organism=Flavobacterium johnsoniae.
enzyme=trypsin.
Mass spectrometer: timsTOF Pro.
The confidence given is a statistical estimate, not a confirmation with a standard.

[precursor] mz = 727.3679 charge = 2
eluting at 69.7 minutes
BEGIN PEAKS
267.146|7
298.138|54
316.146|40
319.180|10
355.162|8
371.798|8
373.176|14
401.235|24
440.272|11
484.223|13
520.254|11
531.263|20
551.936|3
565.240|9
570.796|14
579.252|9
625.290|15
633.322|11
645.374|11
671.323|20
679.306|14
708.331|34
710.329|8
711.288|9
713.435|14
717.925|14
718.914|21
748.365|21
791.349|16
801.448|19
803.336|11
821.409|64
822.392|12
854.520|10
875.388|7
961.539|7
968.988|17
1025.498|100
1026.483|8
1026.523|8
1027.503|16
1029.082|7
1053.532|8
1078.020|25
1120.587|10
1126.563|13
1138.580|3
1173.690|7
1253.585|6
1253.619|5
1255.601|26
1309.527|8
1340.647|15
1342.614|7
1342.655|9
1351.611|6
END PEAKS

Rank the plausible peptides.
1. ISDIGFIMETEAK, probability 99%

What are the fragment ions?
708.331 is y6, 821.409 is y7, 1025.498 is y9, 1138.580 is y10, 1253.619 is y11, 1340.647 is y12, 316.146 is b3, 633.322 is b6, 1120.587 is y10-H2O, 298.138 is b3-H2O

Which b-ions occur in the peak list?
b3 and b6.

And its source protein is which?
Methionine aminopeptidase (map, A0A1M7DSH5), residues 143 to 155.

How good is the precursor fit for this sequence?
m/z (calc) = 727.3658; error = +2.9 ppm.

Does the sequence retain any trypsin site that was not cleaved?
Missed sites: 0.